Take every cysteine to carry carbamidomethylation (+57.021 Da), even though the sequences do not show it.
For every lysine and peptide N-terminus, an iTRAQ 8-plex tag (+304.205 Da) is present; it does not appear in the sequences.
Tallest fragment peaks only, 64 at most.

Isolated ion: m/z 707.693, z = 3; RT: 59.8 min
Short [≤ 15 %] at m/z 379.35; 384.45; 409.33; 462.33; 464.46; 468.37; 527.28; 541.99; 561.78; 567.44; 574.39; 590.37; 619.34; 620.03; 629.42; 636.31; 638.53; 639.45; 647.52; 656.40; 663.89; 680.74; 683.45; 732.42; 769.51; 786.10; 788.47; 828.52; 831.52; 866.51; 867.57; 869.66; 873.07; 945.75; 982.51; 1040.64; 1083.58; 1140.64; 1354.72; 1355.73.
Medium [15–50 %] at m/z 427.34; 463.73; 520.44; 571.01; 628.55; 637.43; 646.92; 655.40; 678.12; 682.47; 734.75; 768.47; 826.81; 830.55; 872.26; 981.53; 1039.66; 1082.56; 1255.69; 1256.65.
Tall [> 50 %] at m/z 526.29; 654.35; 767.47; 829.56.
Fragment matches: y3 379.35, y4 526.29, y5 654.35, y6 767.47, y6++ 384.45, y7 866.51, y8 981.53, y9 1082.56, y9++ 541.99, y11++ 646.92, b1 468.37, b2 567.44, b3 682.47, b4 829.56, b6 1039.66, b6++ 520.44, b7 1140.64, b7++ 571.01, b8 1255.69, b8++ 628.55, b9 1354.72, b9++ 678.12, b10++ 734.75, b12++ 872.26, b13++ 945.75, y5-H2O 636.31, y4 isotope 527.28, y5 isotope 655.40, b3 isotope 683.45, y6 isotope 768.47, b4 isotope 830.55, y7 isotope 867.57, y8 isotope 982.51, b6 isotope 1040.64, y9 isotope 1083.58, b8 isotope 1256.65, b9 isotope 1355.73
Sequence: YVDFPITDVLQM[Oxidation]M[Oxidation]GR - 99%
Modified residues: oxidation on M12 and oxidation on M13
Theoretical neutral mass: 2120.0589 Da
Share of listed intensity explained: 77%
Backbone bonds with an ion: 12 of 14
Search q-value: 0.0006
Protein match: Activating signal cointegrator 1 complex subunit 3 (Ascc3, F1LPQ2)
Location: 1675-1689
Neutral mass: 2120.057 Da
Residues the ladder does not order: P5-I6, G14-R15

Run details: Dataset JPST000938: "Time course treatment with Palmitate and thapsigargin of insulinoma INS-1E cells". The specimen is from Rattus rattus. Digestion of the proteins employed trypsin. The measurements used LTQ Orbitrap Velos as the mass spectrometer and CID for fragmentation. Fragment tolerance: 0.5 m/z.